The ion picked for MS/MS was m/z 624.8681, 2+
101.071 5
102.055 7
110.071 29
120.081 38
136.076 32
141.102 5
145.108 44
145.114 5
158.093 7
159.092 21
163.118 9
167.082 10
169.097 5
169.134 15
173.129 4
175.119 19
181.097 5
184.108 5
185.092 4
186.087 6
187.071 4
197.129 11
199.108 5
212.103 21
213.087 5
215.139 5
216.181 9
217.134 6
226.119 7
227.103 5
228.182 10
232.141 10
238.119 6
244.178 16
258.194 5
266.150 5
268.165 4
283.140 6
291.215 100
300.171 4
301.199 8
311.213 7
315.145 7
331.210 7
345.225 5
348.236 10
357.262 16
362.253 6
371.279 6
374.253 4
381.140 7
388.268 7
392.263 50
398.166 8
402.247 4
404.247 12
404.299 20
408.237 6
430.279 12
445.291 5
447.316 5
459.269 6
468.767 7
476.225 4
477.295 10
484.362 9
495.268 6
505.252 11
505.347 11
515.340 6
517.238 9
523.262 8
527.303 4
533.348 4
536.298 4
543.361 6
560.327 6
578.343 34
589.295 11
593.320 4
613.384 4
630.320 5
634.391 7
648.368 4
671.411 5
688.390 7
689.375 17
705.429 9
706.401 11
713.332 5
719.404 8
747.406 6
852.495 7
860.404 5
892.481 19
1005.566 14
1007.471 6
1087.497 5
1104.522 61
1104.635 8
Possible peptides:
1. (+144.10)-VLWQWTK(+144.10) | 0.99
Modified residues: an iTRAQ 4-plex tag on the N-terminus and an iTRAQ 4-plex tag on K7 | Molecular formula: C56[13C]6H93N13[15N]2O12 | Monoisotopic mass: 1247.7270 Da | Error: -4.3 ppm | Share of listed intensity explained: 34% | Bonds covered: 6 of 6 | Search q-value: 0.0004 | Species: Mus musculus | Precursor neutral mass: 1247.722 Da | Order not fixed by the main ion series: none
Peak assignments: {"immonium Q": 101.071, "cleaved tag": 145.108, "immonium W": 159.092, "a1": 216.181, "b1": 244.178, "y1": 291.215, "b2": 357.262, "y2-H2O": 374.253, "y2": 392.263, "y3-H2O": 560.327, "y3": 578.343, "y4-H2O": 688.390, "y4-NH3": 689.375, "y4": 706.401, "y5": 892.481, "y6": 1005.566}

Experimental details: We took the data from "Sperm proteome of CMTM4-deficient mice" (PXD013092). This sample is of Mus musculus origin. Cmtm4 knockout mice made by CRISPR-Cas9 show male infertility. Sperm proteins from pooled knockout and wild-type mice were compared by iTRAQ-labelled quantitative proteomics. Pooled sperm proteins reduced with DTT, alkylated with iodoacetamide, trypsin digested overnight, iTRAQ labelled; analysed on a Q Exactive. Conditions of this sample: material: sperm; itraq mix: Cmtm4 knockout and wild type. The proteins were cleaved with trypsin. The mass spectrometer used for acquisition was Q Exactive.